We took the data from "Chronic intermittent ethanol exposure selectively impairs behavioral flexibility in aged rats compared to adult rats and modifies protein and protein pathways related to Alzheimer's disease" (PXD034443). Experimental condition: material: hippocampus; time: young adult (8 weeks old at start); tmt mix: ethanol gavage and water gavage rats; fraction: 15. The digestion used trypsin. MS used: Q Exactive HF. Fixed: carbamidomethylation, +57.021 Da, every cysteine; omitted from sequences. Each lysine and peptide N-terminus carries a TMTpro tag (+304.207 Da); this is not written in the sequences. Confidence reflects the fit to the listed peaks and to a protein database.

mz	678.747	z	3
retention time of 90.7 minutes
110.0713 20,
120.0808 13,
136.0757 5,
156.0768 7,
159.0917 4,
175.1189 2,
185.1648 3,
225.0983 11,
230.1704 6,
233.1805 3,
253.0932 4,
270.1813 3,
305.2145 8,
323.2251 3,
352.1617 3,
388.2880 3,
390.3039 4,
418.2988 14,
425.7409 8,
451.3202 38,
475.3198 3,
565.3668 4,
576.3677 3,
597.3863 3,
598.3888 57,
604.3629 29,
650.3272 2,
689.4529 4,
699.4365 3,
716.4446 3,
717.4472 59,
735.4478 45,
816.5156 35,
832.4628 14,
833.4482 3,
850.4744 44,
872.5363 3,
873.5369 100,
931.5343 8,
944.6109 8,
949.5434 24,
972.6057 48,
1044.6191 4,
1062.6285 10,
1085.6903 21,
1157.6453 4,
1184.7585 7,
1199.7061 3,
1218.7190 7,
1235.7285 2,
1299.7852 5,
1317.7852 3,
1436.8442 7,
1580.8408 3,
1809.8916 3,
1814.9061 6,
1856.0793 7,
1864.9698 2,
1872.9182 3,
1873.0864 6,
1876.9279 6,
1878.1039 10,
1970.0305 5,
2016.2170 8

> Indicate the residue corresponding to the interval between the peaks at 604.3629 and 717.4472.
The two peaks differ by 113.0843; this matches leucine or isoleucine (L/I), residue mass 113.0841.

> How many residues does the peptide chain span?
13 amino acid residues.

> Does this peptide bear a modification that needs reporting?
Yes. Modification(s): deamidation on N10.

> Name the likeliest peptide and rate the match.
IGELVGVLVN[Deamidated]HFK
Confidence: 99%

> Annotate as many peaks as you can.
  873.5369 b6
  717.4472 b4
  598.3888 y2
  972.6057 b7
  735.4478 y3
  850.4744 y4
  451.3202 y1
  816.5156 b5
  604.3629 b3
  949.5434 y5
  1085.6903 b8
  110.0713 Imm-H
  832.4628 y4-H2O
  418.2988 b1
  120.0808 Imm-F
  225.0983 internal N[Deamidated]H-CO
  1062.6285 y6
  305.2145 whole tag
  425.7409 y4²⁺
  944.6109 a7
  1184.7585 b9
  1218.7190 y8
  1436.8442 b11
  1299.7852 b10
  253.0932 internal N[Deamidated]H
  689.4529 a4
  390.3039 a1
  699.4365 b4-H2O
  833.4482 y4-NH3
  475.3198 b2
  576.3677 a3
  352.1617 internal VN[Deamidated]H
  1317.7852 y9
  270.1813 internal LVG

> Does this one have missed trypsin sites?
No missed sites.

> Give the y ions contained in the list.
y1, y2, y3, y4, y5, y6, y8 and y9.

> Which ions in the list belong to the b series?
b1, b2, b3, b4, b5, b6, b7, b8, b9, b10 and b11.